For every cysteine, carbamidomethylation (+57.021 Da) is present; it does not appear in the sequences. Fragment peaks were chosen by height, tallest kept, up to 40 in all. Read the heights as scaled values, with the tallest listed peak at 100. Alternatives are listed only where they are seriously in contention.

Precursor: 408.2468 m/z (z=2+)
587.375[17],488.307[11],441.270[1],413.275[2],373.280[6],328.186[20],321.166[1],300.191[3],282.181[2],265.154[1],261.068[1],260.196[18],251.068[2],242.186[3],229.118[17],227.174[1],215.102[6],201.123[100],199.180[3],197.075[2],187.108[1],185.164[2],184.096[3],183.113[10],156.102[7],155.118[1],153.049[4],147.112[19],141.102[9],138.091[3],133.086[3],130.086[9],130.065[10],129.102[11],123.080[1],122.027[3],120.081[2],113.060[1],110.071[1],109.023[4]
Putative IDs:
1. DLVDIIK [0.95]
Theoretical neutral mass: 814.4800 Da | Precursor error: -1.2 ppm | Explained intensity: 77% | Cleavages seen: 5 of 6 | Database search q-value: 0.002 | Precursor neutral mass: 814.479 Da | Peptide ends: one end was not made by the enzyme | Order not shown by the fragments: D1-L2
Explained peaks:
y1-H2O: 129.102
y1-NH3: 130.086
y1: 147.112
VD-CO internal: 187.108
II-CO internal: 199.180
a2: 201.123
VD internal: 215.102
II internal: 227.174
b2: 229.118
y2-H2O: 242.186
y2: 260.196
a3: 300.191
b3: 328.186
y3: 373.280
LVDI internal: 441.270
y4: 488.307
y5: 587.375

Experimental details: Sample species: Arabidopsis thaliana. Proteins were proteolysed with trypsin. Note that the data were acquired on Q Exactive Plus with HCD fragmentation.